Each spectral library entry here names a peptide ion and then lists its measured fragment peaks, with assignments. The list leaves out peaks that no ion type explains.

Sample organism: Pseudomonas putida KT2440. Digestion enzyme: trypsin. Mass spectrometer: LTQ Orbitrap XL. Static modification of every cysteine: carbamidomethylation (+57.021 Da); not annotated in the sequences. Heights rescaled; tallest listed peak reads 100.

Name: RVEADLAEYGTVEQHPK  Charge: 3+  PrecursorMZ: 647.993
136.075 79 imm. Y
244.166 25 y2
571.281 47 b5
638.324 22 y5
684.366 56 b6
737.396 18 y6
755.403 52 b7
838.439 9 y7
884.445 100 b8
895.461 47 y8
1058.520 10 y9
Certainty: 99%